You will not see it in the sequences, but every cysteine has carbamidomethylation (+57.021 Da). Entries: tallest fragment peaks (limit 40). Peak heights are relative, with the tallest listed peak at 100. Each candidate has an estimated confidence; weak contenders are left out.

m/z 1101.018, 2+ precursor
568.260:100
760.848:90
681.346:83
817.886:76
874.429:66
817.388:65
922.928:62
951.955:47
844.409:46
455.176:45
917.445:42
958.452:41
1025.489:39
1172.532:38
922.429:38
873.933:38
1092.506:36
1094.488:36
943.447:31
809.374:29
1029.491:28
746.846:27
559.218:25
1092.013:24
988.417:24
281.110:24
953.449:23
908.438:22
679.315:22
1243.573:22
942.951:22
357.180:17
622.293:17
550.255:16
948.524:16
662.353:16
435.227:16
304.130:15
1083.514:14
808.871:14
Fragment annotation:
y2 281.110
y4 455.176
y5 568.260
y6 681.346
y7 844.409
y8 958.452
y9 1029.491
b8 988.417
b10 1172.532
b11 1243.573
b11^2 622.293
b12^2 679.315
b13^2 760.848
b14^2 817.388
b15^2 873.933
b16^2 917.445
y5-H2O 550.255
y10-NH3 1083.514
b14-NH3^2 808.871
b16-H2O^2 908.438
b17-H2O^2 951.955
b18-H2O^2 1025.489
parent-H2O^2 1092.013
parent-NH3^2 1092.506
internal LSSF 435.227
b14^2 13C 817.886
b15^2 13C 874.429
Peptide matches:
#1 LACDRNEELAANYLLSSFD, confident
PTMs: only the fixed ones | Theoretical neutral mass: 2200.0106 Da | Matched intensity: 75% | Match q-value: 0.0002 | Precursor neutral mass: 2200.021 Da | Peptide ends: one end was not made by the enzyme | Order not shown by the fragments: L1-E8, L9-A10, F18-D19

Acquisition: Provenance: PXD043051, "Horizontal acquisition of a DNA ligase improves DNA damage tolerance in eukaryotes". The sample under study is from Adineta vaga. The sample: material: whole animal soluble protein extract. The proteins were cleaved with trypsin. What were the spectra measured on? timsTOF Pro.